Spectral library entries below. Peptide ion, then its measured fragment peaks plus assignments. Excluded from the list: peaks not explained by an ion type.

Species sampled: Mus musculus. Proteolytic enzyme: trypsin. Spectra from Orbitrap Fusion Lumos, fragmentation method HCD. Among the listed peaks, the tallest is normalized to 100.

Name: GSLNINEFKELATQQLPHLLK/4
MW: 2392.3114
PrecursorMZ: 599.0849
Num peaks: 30
120.080 38 F immonium
129.101 15 y1-H2O
130.085 6 y1-NH3
145.060 14 b2
147.112 17 y1
240.133 20 b3-H2O
260.195 10 y2
304.198 9 y5(2+)
348.202 15 internal-LPH
355.168 5 b4-NH3
372.187 10 b4
373.280 14 y3
391.161 10 internal-NEF
442.262 6 internal-KELA
461.284 12 internal-LPHL
510.341 6 y4
539.325 13 y9(2+)
574.843 8 y10(2+)
607.392 100 y5
695.895 7 y12(2+)
720.475 20 y6
831.516 16 y7-NH3
848.532 23 y7
875.421 9 b8
898.017 9 y15(2+)
946.518 8 y16-NH3(2+)
955.040 11 y16(2+)
976.589 14 y8
1077.635 13 y9
1148.678 9 y10
Match confidence: 99%

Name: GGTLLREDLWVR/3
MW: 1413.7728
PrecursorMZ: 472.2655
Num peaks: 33
158.091 5 y1-NH3
159.091 13 W immonium
175.118 23 y1
187.143 9 internal-TL-CO
197.128 7 internal-TL-H2O
198.087 5 b3-H2O
199.180 7 internal-LL-CO
215.138 3 internal-TL
216.097 7 b3
222.124 5 y3-NH3(2+)
227.175 3 internal-LL
257.161 4 y2-NH3
274.187 19 y2
311.173 3 b4-H2O
412.717 4 b8-H2O(2+)
460.267 29 y3
478.760 5 y7-NH3(2+)
487.264 14 y7(2+)
514.263 11 internal-LRED
534.803 5 y8-H2O(2+)
543.807 100 y8(2+)
573.352 23 y4
600.349 66 y9(2+)
641.871 3 y10-H2O(2+)
650.871 14 y10(2+)
670.875 6 y11-NH3(2+)
688.385 6 y5
710.387 4 b7-NH3
817.425 10 y6
824.427 7 b8-H2O
842.439 5 b8
955.526 4 b9
956.500 5 y7-NH3
Match confidence: 99%

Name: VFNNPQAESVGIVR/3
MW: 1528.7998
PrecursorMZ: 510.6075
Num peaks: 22
120.080 50 F immonium
175.118 26 y1
219.148 20 a2
247.144 11 b2
257.160 7 y2-NH3
274.187 9 y2
297.155 8 internal-PQA
361.186 6 b3
376.163 6 internal-FNN
387.270 9 y3
426.199 9 internal-PQAE
444.293 100 y4
458.204 6 b4-NH3
475.231 26 b4
519.790 8 y10-NH3(2+)
528.296 11 y10(2+)
543.362 25 y5
630.395 51 y6
700.342 8 b6
759.439 35 y7
812.464 8 y8-H2O
830.477 42 y8
Match confidence: 99%